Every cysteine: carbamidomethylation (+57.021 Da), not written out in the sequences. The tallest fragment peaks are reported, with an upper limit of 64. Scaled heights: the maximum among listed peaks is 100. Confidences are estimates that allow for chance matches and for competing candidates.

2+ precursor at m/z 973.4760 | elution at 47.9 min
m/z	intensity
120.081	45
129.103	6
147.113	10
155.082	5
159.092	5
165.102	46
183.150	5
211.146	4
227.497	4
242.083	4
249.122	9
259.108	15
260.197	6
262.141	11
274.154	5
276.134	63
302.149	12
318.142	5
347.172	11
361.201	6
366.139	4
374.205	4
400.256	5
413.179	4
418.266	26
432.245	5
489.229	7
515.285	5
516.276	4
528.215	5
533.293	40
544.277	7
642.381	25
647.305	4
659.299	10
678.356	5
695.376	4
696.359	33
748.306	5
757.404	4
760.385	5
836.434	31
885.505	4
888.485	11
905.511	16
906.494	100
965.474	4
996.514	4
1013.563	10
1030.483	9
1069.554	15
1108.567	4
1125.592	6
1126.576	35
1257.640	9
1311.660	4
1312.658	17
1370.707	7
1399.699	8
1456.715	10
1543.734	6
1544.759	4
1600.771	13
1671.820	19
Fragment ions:
m/z 120.081: Imm-F
m/z 129.103: y1-H2O
m/z 147.113: y1
m/z 159.092: Imm-W
m/z 259.108: b2-NH3
m/z 260.197: y2
m/z 276.134: b2
m/z 318.142: int. GYP
m/z 347.172: b3
m/z 374.205: int. YPI
m/z 400.256: y4-H2O
m/z 418.266: y4
m/z 515.285: y5-NH3
m/z 695.376: y6
m/z 888.485: y8-NH3
m/z 905.511: y8
m/z 1108.567: y10-NH3
m/z 1125.592: y10
Best hit: FQAGSGSWGYPIYNGTLK
Posterior probability: 0.99
Modifications: none
Formula: C91H128N22O26
Theoretical neutral mass: 1944.9370 Da
Precursor mass error: +0.2 ppm
Bonds covered: 8 of 17
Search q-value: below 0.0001

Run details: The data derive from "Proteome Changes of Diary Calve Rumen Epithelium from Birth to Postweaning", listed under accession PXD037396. The sample material stems from Bos taurus. Recorded for this sample: strain: Holstein; material: rumen epithelium. The digest was prepared with trypsin. The instrument in this experiment was Q Exactive HF; ions were fragmented by HCD.